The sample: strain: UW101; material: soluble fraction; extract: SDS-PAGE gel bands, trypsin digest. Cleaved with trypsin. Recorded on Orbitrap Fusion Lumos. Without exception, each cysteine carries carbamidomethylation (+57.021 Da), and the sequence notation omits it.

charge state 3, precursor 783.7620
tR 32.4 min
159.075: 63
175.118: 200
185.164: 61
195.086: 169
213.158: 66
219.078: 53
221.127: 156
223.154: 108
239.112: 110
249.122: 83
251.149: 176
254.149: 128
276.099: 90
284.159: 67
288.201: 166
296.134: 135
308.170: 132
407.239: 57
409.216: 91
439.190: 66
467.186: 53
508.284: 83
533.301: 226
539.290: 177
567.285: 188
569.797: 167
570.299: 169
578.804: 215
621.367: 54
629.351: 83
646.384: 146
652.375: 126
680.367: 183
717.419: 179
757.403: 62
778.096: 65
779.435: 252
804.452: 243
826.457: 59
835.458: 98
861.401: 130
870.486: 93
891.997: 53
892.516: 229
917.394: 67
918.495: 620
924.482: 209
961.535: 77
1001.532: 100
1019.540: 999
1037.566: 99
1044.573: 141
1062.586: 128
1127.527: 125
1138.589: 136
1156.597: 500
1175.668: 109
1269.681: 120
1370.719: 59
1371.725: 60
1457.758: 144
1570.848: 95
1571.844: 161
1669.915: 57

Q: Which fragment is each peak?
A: 175.118 = y1; 533.301 = y5; 646.384 = y6; 717.419 = y7; 804.452 = y8; 918.495 = y9; 1019.540 = y10; 1156.597 = y11; 578.804 = y11++; 1269.681 = y12; 1370.719 = y13; 1457.758 = y14; 1570.848 = y15; 1669.915 = y16; 835.458 = y16++; 891.997 = y17++; 159.075 = b2; 567.285 = b6; 680.367 = b7; 779.435 = b8; 892.516 = b9; 1044.573 = b21++; 629.351 = y6-NH3; 1001.532 = y10-H2O; 1138.589 = y11-H2O; 569.797 = y11-H2O++; 826.457 = y16-H2O++; 254.149 = b3-H2O; 961.535 = b10-H2O; 1062.586 = b11-H2O; 1175.668 = b12-H2O; 539.290 = a6; 652.375 = a7; 185.164 = internal-LV-CO; 195.086 = internal-GH; 213.158 = internal-LV; 223.154 = internal-HL-CO; 239.112 = internal-HT; 251.149 = internal-HL; 296.134 = internal-TGH; 308.170 = internal-GHL; 407.239 = internal-GHLV; 409.216 = internal-LTGH; 570.299 = y11-H2O++ isotope; 1371.725 = y13 isotope; 1571.844 = y15 isotope

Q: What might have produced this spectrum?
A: ASLTGHLVLSTIHTNSAIGTISR
Estimated confidence: secure
Competing matches: none

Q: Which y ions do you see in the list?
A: y1, y5, y6, y7, y8, y9, y10, y11, y12, y13, y14, y15, y16 and y17.

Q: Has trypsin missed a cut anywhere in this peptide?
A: No site was missed.

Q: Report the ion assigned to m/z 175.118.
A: The ion observed at m/z 175.118 is y1. It represents the last residue (R), charge 1+.